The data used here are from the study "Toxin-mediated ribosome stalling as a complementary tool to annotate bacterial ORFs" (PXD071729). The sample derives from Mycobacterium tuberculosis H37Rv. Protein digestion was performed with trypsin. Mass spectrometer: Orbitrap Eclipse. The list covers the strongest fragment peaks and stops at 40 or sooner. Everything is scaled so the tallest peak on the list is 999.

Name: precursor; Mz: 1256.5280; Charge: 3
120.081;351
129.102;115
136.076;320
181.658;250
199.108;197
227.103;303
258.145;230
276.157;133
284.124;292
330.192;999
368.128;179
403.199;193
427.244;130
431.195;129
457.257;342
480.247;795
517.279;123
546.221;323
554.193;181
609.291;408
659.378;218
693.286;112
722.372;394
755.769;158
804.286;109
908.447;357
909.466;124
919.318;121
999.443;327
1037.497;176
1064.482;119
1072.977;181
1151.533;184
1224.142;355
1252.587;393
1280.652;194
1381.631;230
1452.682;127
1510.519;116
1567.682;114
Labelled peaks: {"276.16": "y2", "480.25": "y4", "609.29": "y5", "722.37": "y6", "908.45": "y7", "1037.50": "y8", "1151.53": "y9", "1252.59": "y10", "1381.63": "y11", "1452.68": "y12", "1567.68": "y13", "999.44": "y17^2", "1072.98": "y18^2", "368.13": "b3", "554.19": "b5", "804.29": "b7", "919.32": "b8", "129.10": "y1-18", "258.15": "y2-18", "1064.48": "y18-17^2", "199.11": "int PE-28", "227.10": "int PE", "284.12": "int PEG", "431.20": "int FPEG", "546.22": "int PEGFD", "120.08": "F immonium", "136.08": "Y immonium"}
Candidate: YGM[Oxidation]ADSYDEQGNYIFPEGFDAETNEWLEGFEK - 0.99
Mods: oxidation on M3
Chemical formula: C169H227N37O60S
Mass error: +1.4 ppm
Bonds covered: 17 of 31
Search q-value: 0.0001
Source protein: Small ribosomal subunit protein bS1 (rpsA, P9WH43)
Position in protein: 378-409
Protein's organism: Mycobacterium tuberculosis